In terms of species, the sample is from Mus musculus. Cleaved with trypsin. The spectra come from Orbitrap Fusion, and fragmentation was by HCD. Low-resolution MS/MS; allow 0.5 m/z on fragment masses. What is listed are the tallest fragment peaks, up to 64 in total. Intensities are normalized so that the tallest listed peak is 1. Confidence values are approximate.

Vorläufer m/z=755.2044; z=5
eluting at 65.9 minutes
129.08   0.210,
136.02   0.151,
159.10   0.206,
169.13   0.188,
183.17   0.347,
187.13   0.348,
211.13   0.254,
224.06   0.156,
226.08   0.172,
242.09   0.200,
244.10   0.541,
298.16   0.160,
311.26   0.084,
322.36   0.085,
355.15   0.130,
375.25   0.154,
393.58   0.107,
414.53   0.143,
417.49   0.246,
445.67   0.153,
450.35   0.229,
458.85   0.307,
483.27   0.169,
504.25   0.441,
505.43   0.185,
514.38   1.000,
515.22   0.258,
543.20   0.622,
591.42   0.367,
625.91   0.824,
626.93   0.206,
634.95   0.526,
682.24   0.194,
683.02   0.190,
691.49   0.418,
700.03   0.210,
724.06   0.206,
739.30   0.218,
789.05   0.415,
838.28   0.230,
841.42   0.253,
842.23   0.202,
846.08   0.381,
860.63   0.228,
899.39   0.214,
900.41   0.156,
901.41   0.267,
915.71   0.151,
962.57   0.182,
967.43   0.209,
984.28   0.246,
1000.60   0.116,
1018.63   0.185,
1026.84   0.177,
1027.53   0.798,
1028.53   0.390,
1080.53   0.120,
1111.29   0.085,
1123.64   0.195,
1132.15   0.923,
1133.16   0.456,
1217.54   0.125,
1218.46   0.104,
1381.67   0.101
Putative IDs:
1. RPLHPALNQPGSLQPLSFQNPVYHLNNPVPAMPK (firm, 99%)
Monoisotopic mass: 3770.9831 Da; Precursor error: +0.7 ppm; Intensity explained: 55%; Bonds covered: 18 of 33; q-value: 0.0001; Source protein: RAS protein activator like 2 (Rasal2, E9PW37); Location: 911-944; Taxon: Mus musculus; Precursor neutral mass: 3770.986 Da; Order taken from the database: R1-H4, P5-L7, P10-G11, P15-L16, S17-Q19, P21-Y23, P28-V29, P30-A31, P33-K34
Ions assigned: 129.08 -> a1 or y1-H2O, 136.02 -> immonium Y, 226.08 -> a2 or y2-H2O, 244.10 -> y2, 375.25 -> y3, 393.58 -> b7²⁺, 450.35 -> b8²⁺, 504.25 -> b4, 505.43 -> b4+i, 514.38 -> b9²⁺, 543.20 -> y5, 591.42 -> b11²⁺, 634.95 -> b12²⁺, 691.49 -> b13²⁺, 739.30 -> y7, 789.05 -> y14²⁺, 846.08 -> y15²⁺, 860.63 -> b16²⁺, 899.39 -> b8, 900.41 -> b8+i, 967.43 -> y9, 1026.84 -> y18²⁺, 1027.53 -> b9, 1028.53 -> b9+i, 1080.53 -> y10, 1132.15 -> y20²⁺, 1217.54 -> y11, 1218.46 -> y11+i, 1381.67 -> b13